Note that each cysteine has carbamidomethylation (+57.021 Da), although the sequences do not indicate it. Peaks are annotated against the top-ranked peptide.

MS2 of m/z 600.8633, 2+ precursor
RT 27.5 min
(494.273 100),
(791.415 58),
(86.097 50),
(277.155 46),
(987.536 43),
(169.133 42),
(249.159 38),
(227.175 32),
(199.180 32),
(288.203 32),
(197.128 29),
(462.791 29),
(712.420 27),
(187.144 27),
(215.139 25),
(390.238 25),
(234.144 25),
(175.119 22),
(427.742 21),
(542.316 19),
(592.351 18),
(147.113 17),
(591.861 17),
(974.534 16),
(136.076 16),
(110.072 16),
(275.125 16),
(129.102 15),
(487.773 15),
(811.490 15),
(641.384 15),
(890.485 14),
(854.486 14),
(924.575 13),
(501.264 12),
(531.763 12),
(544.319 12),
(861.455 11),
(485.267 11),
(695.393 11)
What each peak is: [(175.12, "y1 +R"), (542.32, "y5"), (641.38, "y6 +V"), (712.42, "y7 +A"), (811.49, "y8 +V"), (924.58, "y9 +L"), (462.79, "y9²⁺"), (277.16, "b2 +YI"), (390.24, "b3 +L"), (695.39, "y7-NH3"), (249.16, "a2"), (591.86, "precursor-H2O²⁺"), (592.35, "precursor-NH3²⁺"), (86.10, "imm. L/I"), (136.08, "imm. Y")]
Ranking:
#1 YILVAVGGRPR (99%)
Modified residues: none
Precursor error: -1.5 ppm
Bonds covered: 6 of 10
Protein: thioredoxin-disulfide reductase (NADPH) (PSYICH_LOCUS8574, A0A9P0GGZ1)
Protein's organism: Psylliodes chrysocephalus
Residues the ladder does not order: Y1-I2, G7-P10

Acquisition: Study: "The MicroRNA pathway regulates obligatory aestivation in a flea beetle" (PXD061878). The sample originates from Psylliodes chrysocephalus. The sample: material: whole body, adult females (pool of 4). Proteins were proteolysed with trypsin. How were the spectra acquired? On Q Exactive, using HCD.